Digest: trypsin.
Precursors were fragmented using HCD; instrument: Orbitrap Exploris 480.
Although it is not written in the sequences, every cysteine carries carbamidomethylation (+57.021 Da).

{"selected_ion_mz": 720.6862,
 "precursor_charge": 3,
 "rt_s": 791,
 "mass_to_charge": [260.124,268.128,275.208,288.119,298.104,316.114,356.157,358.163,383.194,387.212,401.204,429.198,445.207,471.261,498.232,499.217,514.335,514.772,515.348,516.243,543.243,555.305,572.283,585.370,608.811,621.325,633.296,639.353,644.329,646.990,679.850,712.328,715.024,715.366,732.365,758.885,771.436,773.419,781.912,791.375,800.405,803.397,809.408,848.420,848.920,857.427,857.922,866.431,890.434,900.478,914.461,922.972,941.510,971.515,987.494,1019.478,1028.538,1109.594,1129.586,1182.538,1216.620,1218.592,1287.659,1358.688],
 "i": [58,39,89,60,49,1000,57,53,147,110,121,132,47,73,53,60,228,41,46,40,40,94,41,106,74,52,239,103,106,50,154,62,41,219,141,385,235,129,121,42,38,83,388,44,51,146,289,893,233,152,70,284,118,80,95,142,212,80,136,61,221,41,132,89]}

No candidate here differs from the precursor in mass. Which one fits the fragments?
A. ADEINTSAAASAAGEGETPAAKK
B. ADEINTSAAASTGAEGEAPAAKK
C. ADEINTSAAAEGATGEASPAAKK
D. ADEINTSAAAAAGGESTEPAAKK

Best fit: B

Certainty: confident, 99%
Interpreted peaks:
260.124: internal TSA
275.208: y(2)+
288.119: a(3)+
298.104: b(3)-H2O+
316.114: b(3)+
358.163: internal DEI
401.204: a(4)+
429.198: b(4)+
514.335: y(5)+
514.772: y(11)++
543.243: b(5)+
585.370: y(6)+
608.811: y(13)++
644.329: y(14)++
679.850: y(15)++
715.366: y(16)++
758.885: y(17)++
771.436: y(8)+
800.405: y(18)-H2O++
809.408: y(18)++
857.427: y(19)-H2O++
857.922: y(19)-NH3++
866.431: y(19)++
900.478: y(9)+
914.461: y(20)-NH3++
922.972: y(20)++
971.515: y(10)+
987.494: y(21)++
1028.538: y(11)+
1129.586: y(12)+
1216.620: y(13)+
1287.659: y(14)+
1358.688: y(15)+